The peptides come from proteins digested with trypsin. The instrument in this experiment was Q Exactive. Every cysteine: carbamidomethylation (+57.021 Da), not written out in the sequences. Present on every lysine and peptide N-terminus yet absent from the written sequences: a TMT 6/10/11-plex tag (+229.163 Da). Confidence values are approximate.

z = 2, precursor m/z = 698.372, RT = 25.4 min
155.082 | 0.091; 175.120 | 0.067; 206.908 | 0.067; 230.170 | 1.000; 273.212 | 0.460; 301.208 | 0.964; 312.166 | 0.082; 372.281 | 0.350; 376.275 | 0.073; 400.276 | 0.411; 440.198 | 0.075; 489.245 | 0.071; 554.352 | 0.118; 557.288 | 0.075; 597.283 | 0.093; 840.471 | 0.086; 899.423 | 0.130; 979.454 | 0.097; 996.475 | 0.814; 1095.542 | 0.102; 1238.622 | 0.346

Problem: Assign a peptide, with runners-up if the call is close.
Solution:
1. AVPGPMGPMGPR 99%

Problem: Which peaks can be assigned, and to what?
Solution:
155.082  int(PG)
175.120  y1
230.170  intact tag
273.212  a1
301.208  b1
312.166  y3-NH3
372.281  a2
400.276  b2
440.198  int(PGPMG)
554.352  b4
557.288  y5
597.283  y6-NH3
899.423  y9
979.454  y10-NH3
996.475  y10
1095.542  y11

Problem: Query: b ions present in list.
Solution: b1, b2 and b4.

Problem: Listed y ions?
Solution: y1, y5, y9, y10 and y11.

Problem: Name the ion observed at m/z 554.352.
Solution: m/z 554.352 is labelled b4, which refers to the first 4 residues (AVPG), charge 1+.